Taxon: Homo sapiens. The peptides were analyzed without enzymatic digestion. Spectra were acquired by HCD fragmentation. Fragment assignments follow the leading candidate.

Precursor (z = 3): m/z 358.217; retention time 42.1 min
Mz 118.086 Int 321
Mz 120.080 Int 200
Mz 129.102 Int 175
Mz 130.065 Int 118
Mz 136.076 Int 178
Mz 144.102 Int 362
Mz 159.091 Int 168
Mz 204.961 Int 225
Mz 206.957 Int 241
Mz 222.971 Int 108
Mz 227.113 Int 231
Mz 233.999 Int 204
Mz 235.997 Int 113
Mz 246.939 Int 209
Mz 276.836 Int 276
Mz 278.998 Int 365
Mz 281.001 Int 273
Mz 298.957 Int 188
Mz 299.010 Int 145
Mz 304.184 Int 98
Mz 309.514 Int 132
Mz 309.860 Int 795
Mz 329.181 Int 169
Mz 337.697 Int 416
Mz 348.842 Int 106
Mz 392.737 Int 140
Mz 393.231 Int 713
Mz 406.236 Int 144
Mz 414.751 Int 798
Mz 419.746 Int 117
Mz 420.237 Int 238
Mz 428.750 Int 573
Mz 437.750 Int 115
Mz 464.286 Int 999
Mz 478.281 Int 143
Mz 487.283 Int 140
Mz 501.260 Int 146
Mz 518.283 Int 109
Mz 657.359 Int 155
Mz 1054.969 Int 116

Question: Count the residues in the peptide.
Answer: It has 9 residues.

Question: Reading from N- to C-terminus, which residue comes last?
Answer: Valine, written V.

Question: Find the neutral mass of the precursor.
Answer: 1071.629 Da, found by subtracting 1.00728 from the m/z and multiplying the difference by 3.

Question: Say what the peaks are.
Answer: 118.09 is y1 | 501.26 is b4 | 657.36 is b5 | 329.18 is b5++ | 393.23 is b6++ | 428.75 is b7++ | 478.28 is b8++ | 227.11 is b2-NH3 | 419.75 is b7-H2O++ | 420.24 is b7-NH3++ | 159.09 is imm. W

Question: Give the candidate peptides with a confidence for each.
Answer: SRWARKAVV, very high, 99%

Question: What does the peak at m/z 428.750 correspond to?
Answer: Peak at m/z 428.750, assigned b7++: the first 7 residues (SRWARKA), charge 2+.

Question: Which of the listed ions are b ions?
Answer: b4, b5, b6, b7 and b8.

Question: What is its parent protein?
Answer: LRP chaperone MESD (MESD, Q14696), residues 4 to 12.